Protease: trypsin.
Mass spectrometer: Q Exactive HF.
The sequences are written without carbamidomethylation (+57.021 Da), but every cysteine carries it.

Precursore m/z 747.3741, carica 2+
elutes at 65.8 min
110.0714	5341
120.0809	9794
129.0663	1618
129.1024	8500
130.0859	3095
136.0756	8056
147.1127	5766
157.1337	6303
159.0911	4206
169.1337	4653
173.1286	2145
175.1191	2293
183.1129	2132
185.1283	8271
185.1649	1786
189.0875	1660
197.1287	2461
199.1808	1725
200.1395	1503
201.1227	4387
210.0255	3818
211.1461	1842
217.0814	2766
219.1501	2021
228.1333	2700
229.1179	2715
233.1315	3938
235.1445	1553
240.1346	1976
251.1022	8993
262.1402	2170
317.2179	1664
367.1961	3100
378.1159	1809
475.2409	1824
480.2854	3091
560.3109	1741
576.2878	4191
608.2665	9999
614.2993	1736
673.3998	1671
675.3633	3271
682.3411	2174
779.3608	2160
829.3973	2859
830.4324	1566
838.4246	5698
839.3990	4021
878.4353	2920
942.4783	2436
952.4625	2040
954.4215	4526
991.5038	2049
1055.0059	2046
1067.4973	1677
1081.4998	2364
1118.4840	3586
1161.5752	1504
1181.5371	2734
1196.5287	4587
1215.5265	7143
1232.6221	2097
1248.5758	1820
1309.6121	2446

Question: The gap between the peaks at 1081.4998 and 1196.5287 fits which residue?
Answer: gap=115.0289; residue=aspartate (D); residue mass=115.0269

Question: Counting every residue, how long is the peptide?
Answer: Residues: 13.

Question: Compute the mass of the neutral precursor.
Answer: 1492.734 Da, found by subtracting 1.00728 from the m/z and multiplying the difference by 2.

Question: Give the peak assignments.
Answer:
147.11  y1 +K
367.20  y3 +GY
480.29  y4 +I
952.46  y8
1081.50  y9 +E
1196.53  y10 +D
1309.61  y11 +L
185.13  b2 +IA
129.10  y1-H2O
130.09  y1-NH3
157.13  a2
136.08  imm. Y

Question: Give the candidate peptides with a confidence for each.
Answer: IALDEDDEIIGYK, probability 99%